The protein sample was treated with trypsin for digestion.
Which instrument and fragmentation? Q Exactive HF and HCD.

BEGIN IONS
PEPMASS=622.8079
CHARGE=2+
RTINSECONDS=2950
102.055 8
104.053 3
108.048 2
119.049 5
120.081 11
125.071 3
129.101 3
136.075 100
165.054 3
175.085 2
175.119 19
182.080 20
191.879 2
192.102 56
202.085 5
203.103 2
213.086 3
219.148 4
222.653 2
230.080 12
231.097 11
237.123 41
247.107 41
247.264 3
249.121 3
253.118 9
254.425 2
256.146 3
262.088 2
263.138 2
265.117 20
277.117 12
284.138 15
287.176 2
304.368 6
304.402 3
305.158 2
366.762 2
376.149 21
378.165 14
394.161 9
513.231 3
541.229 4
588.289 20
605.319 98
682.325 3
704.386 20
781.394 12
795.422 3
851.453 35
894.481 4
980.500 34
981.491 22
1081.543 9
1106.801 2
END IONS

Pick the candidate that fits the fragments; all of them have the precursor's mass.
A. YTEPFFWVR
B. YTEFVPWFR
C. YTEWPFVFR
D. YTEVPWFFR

Answer: B
Matches among the b and y ions: 6 for A, 9 for B, 6 for C and 6 for D.

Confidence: near certain
Ions assigned: immonium E 102.055; immonium F 120.081; immonium Y 136.075; y1 175.119; int. TE-CO 203.103; int. TE-H2O 213.086; int. TE 231.097; a2 237.123; b2-H2O 247.107; int. EF-CO 249.121; int. PW-CO 256.146; b2 265.117; int. EF 277.117; int. PW 284.138; y2-NH3 305.158; b3-H2O 376.149; int. TEF 378.165; b3 394.161; a4 513.231; b4 541.229; y4-NH3 588.289; y4 605.319; y5 704.386; y6 851.453; y7 980.500; y8 1081.543